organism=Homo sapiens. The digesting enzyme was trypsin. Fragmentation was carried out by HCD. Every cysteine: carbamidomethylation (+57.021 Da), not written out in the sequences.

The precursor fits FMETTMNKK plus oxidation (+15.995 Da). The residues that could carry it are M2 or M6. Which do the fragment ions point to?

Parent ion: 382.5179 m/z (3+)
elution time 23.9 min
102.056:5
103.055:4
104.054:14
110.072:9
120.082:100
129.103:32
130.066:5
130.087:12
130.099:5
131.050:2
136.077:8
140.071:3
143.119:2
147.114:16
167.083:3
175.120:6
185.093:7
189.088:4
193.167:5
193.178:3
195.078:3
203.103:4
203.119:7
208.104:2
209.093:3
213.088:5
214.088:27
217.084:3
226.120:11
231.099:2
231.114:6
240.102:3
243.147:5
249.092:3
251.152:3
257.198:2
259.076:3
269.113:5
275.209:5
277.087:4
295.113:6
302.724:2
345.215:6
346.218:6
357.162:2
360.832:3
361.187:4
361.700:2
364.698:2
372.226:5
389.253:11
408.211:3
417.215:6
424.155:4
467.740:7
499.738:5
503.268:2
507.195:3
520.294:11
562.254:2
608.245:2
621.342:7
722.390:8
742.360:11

Site assignment: M2 (FM[Oxidation]ETTMNKK). Modification at M2 explains y4 at 520.294, y5 at 621.342 and y6 at 722.390; modification at M6 does not.

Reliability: 99%
Fragment matches: 102.056 Imm-E; 104.054 Imm-M; 120.082 Imm-F; 129.103 y1-H2O; 130.087 y1-NH3; 147.114 y1; 185.093 int TT-H2O; 203.103 int TT; 213.088 int ET-H2O; 231.099 int ET; 231.114 b2-CH4SO; 243.147 int NK; 249.092 int M[Oxidation]E-CO; 257.198 y2-H2O; 259.076 int M[Oxidation]E-H2O; 275.209 y2; 277.087 int M[Oxidation]E; 295.113 b2; 361.187 parent-CH4SO 3+; 361.700 y6 2+; 372.226 y3-NH3; 389.253 y3; 417.215 y7-H2O 2+; 424.155 b3; 467.740 y8-CH4SO 2+; 499.738 y8 2+; 503.268 y4-NH3; 507.195 b4-H2O; 520.294 y4; 562.254 b5-CH4SO; 608.245 b5-H2O; 621.342 y5; 722.390 y6